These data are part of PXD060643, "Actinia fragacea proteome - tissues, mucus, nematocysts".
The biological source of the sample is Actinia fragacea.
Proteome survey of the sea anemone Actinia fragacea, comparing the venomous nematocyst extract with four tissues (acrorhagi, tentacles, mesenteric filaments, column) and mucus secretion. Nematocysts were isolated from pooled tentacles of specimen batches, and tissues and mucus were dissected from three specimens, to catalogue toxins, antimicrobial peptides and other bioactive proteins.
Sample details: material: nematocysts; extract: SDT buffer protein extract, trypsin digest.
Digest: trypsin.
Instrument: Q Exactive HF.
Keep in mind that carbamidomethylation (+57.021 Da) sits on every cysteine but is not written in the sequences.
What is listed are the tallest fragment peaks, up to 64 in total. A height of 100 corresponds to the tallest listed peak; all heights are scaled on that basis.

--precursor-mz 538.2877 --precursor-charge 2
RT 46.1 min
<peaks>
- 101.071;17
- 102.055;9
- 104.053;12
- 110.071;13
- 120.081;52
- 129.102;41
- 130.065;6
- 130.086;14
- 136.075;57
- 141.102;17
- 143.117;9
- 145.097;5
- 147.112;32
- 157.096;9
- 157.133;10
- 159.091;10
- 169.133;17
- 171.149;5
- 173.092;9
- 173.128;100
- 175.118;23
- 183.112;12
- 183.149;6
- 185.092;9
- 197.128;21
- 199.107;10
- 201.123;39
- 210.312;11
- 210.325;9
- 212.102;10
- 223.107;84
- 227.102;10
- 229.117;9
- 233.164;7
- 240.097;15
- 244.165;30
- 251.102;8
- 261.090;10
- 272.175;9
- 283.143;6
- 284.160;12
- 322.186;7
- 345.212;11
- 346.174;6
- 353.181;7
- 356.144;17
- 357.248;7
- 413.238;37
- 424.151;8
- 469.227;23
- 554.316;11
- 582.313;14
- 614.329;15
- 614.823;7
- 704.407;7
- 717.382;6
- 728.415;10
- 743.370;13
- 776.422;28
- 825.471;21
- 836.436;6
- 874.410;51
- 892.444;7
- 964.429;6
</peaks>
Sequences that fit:
#1 SYPEELLPK 98%
Modified residues: none; Explained intensity: 36%; Protein: Eukaryotic translation initiation factor 5 (LOC116294379, A0A6P8HRS7); Residues: 322-330; Observed mass: 1074.561 Da
Labelled peaks: 102.055 (immonium E), 129.102 (y1-H2O+), 130.086 (y1-NH3+), 136.075 (immonium Y), 147.112 (y1+), 223.107 (a2+), 244.165 (y2+), 251.102 (b2+), 356.144 (internal-PEE), 357.248 (y3+), 413.238 (y7++), 469.227 (internal-PEEL), 582.313 (internal-PEELL), 728.415 (y6+), 825.471 (y7+)